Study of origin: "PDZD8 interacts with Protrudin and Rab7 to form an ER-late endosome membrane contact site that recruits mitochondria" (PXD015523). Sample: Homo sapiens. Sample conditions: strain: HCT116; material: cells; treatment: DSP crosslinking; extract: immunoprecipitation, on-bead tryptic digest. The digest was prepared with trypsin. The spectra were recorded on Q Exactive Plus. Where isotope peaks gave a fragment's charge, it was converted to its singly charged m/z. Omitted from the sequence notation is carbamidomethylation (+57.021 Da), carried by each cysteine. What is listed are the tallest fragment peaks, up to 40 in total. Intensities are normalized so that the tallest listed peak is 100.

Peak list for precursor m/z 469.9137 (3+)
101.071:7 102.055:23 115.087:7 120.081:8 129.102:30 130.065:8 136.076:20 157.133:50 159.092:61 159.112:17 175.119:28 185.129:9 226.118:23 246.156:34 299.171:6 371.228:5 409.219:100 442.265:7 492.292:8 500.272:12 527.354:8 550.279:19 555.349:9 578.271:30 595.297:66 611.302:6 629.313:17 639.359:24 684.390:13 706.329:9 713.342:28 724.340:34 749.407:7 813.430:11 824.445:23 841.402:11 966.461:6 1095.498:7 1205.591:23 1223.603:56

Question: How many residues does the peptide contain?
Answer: Residues: 11.

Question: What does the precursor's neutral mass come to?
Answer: 1406.719 Da, i.e. (m/z − 1.00728) × 3.

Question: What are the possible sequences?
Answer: AIKELEEWYAR
Conf.: confident, 99%

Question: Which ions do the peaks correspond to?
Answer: Imm-E 102.055, Imm-Y 136.076, a2 157.133, Imm-W 159.092, y1 175.119, b2 185.129, y2 246.156, internal IKE 371.228, y3 409.219, b4 442.265, internal KELE 500.272, a5 527.354, b5 555.349, y4-17 578.271, y4 595.297, b6 684.390, y5-18 706.329, y5 724.340, b7 813.430, y7 966.461, y9-18 1205.591, y9 1223.603

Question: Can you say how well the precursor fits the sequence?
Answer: Theory gives m/z 469.9137; the error is then -0.1 ppm.

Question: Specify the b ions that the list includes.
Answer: b2, b4, b5, b6 and b7.

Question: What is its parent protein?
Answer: Clathrin light chain A (CLTA, P09496), residues 139 to 149.

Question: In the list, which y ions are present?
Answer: y1, y2, y3, y4, y5, y7 and y9.